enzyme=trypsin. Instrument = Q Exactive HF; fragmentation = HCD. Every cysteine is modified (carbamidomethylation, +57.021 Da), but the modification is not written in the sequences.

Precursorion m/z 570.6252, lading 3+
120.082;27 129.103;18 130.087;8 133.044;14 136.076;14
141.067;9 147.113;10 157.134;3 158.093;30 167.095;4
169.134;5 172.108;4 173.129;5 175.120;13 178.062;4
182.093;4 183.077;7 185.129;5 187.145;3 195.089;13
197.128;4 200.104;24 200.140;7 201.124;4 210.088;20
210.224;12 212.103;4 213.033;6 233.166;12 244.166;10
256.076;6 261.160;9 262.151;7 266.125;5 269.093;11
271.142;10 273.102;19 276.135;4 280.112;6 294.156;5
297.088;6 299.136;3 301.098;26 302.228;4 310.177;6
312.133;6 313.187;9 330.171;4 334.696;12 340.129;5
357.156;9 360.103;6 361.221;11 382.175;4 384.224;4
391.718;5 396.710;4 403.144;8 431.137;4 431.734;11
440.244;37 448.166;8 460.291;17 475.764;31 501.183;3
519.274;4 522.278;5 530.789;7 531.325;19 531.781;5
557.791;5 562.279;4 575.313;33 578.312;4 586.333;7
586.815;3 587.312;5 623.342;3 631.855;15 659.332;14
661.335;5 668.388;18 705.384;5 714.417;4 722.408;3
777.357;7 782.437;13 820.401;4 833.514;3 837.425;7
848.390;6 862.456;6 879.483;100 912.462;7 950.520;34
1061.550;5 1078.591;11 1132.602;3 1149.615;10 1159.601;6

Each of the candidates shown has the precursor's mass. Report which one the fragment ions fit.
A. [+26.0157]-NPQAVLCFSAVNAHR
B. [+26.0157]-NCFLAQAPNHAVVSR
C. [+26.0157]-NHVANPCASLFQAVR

[+26.0157]-NCFLAQAPNHAVVSR, option B.

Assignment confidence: 0.90
Ions assigned: 175.120 [y1] | 262.151 [y2] | 361.221 [y3] | 460.291 [y4] | 531.325 [y5] | 668.388 [y6] | 334.696 [y6(2+)] | 782.437 [y7] | 391.718 [y7(2+)] | 879.483 [y8] | 440.244 [y8(2+)] | 950.520 [y9] | 475.764 [y9(2+)] | 1078.591 [y10] | 1149.615 [y11] | 575.313 [y11(2+)] | 631.855 [y12(2+)] | 705.384 [y13(2+)] | 141.067 [b1] | 301.098 [b2] | 448.166 [b3] | 158.093 [y1-NH3] | 172.108 [y3-H2O(2+)] | 862.456 [y8-NH3] | 431.734 [y8-NH3(2+)] | 1061.550 [y10-NH3] | 530.789 [y10-H2O(2+)] | 1132.602 [y11-NH3] | 623.342 [y12-NH3(2+)] | 431.137 [b3-NH3] | 273.102 [a2] | 157.134 [internal LA-CO] | 185.129 [internal LA] | 200.104 [internal AQ] | 212.103 [internal PN] | 233.166 [internal FL-CO] | 261.160 [internal FL] | 271.142 [internal AQA] | 313.187 [internal LAQ] | 384.224 [internal LAQA] | 120.082 [F immonium] | 133.044 [C(cam) immonium]